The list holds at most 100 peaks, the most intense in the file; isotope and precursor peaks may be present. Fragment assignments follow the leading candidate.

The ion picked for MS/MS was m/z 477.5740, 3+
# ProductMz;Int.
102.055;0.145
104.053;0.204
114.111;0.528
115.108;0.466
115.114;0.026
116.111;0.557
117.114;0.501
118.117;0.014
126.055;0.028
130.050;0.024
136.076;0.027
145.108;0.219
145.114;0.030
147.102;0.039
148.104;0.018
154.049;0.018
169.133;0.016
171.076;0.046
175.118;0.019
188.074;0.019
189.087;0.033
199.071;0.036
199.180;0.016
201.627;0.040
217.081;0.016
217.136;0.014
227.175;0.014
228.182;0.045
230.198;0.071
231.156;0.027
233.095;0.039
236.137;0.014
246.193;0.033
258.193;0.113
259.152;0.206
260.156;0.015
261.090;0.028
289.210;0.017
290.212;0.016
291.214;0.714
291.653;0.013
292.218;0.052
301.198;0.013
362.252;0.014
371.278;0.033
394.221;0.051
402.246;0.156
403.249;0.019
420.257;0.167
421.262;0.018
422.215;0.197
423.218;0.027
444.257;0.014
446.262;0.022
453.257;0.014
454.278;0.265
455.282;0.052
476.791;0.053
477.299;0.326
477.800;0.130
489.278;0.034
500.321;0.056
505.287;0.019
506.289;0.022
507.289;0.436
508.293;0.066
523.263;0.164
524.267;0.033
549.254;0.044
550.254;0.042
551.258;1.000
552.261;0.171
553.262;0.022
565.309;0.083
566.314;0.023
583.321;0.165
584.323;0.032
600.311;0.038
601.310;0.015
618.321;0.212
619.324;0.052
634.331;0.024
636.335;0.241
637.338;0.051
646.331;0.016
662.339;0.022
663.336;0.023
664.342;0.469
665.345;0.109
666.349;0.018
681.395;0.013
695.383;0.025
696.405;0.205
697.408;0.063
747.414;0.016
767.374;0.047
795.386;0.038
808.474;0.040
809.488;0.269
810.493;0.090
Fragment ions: y1 +K(itraq4) at 291.214, y2 +E at 420.257, y3 +S at 507.289, y4 +E at 636.335, y5 +M at 767.374, b1 +(itraq4)-N at 259.152, b2 +Y at 422.215, b3 +E at 551.258, b4 +L at 664.342, b5 +M at 795.386, y2-H2O at 402.246, y2-H2O^2 at 201.627, y3-H2O at 489.278, y4-H2O at 618.321, b4-H2O at 646.331, a1 at 231.156, a2 at 394.221, a3 at 523.263, int(ES-CO) at 189.087, int(ES-H2O) at 199.071, int(ES) at 217.081, int(ME-CO) at 233.095, int(ME) at 261.090, Imm-E at 102.055, Imm-M at 104.053, Imm-Y at 136.076, whole tag at 145.108, reporter at 114.111, reporter at 115.108, reporter at 115.114, reporter at 116.111, reporter at 117.114, reporter M+1 at 118.117, b1 M+1 at 260.156, y1 M+1 at 292.218, y2-H2O M+1 at 403.249, y2 M+1 at 421.262, b2 M+1 at 423.218, y3 M+1 at 508.293, a3 M+1 at 524.267, b3 M+1 at 552.261, b3 M+2 at 553.262, y4-H2O M+1 at 619.324, y4 M+1 at 637.338, b4 M+1 at 665.345, b4 M+2 at 666.349
Peptide call: (itraq4)-NYELMESEK(itraq4) - firm
Modified residues: an iTRAQ 4-plex tag on the N-terminus and an iTRAQ 4-plex tag on K9
Theoretical neutral mass: 1429.7003 Da
Intensity explained: 73%
Bonds covered: 8 of 8
Residues whose order the peaks leave open: none

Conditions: Species of origin: Mus musculus. Sample details: material: sperm; itraq mix: Cmtm4 knockout and wild type. Cleaved with trypsin. The experiment used Q Exactive as its mass spectrometer.